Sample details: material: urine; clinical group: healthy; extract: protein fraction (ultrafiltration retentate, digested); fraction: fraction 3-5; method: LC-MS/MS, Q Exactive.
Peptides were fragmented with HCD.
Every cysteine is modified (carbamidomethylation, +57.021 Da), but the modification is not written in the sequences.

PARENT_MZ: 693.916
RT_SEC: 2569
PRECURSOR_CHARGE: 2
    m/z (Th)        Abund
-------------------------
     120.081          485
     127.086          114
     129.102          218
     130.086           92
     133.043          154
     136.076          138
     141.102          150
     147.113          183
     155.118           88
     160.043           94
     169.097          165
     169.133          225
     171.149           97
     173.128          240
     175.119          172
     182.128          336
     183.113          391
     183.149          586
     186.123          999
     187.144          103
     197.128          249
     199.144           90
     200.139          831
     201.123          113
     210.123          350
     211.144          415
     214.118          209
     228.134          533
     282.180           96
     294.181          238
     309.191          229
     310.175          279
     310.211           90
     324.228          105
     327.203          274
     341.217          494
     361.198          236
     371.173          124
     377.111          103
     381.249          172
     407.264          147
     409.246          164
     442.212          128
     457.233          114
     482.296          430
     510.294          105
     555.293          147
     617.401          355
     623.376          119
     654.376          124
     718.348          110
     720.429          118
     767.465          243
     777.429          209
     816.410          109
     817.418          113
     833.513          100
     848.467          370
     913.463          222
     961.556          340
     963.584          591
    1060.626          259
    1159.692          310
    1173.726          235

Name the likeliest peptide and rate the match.
QVVVLACPLIFK
ID confidence: 99%
Next best: none found

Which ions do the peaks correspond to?
120.081 imm(F); 129.102 y1-H2O; 130.086 y1-NH3; 133.043 imm(C(cam)); 147.113 y1; 200.139 a2; 210.123 b2-H2O; 228.134 b2; 294.181 y2; 309.191 b3-H2O; 310.175 b3-NH3; 324.228 int PLI; 327.203 b3; 371.173 int CPL; 407.264 y3; 409.246 b4-NH3; 442.212 int LACP; 617.401 y5; 777.429 y6; 848.467 y7; 961.556 y8; 1060.626 y9; 1159.692 y10

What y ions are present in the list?
y1, y2, y3, y5, y6, y7, y8, y9 and y10.

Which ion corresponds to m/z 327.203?
Assignment for m/z 327.203: b3, i.e. the first 3 residues (QVV), charge 1+.

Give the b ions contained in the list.
b2 and b3.

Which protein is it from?
Vasoactive intestinal polypeptide receptor 1 (VIPR1, P32241), residues 80 to 91.